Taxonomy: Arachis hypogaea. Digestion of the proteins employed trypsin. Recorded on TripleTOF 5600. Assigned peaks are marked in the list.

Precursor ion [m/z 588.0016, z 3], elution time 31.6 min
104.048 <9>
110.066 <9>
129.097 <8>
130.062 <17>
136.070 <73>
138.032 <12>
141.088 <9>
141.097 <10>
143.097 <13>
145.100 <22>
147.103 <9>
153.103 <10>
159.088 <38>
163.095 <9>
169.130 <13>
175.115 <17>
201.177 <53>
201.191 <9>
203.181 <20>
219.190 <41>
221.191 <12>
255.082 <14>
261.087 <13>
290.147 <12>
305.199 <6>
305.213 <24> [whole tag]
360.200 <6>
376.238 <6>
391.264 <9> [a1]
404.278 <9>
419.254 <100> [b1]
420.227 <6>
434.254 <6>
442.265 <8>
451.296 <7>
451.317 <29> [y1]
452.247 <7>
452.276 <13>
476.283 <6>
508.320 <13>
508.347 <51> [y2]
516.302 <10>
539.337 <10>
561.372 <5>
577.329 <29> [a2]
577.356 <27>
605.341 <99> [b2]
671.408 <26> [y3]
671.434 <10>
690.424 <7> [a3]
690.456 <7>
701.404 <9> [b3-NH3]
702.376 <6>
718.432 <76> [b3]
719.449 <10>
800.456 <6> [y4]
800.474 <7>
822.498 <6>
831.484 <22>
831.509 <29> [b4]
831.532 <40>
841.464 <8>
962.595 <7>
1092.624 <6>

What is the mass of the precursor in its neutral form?
1760.983 Da, where the mass equals 3 times (m/z − 1.00728).

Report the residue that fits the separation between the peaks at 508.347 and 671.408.
The two peaks differ by 163.061; this matches tyrosine (Y), residue mass 163.063.

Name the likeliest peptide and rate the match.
{"(itraq8)-NWLLMEYGK(itraq8)": 0.99}

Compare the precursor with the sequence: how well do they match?
The error is +4.8 ppm, given a calculated m/z of 587.9988.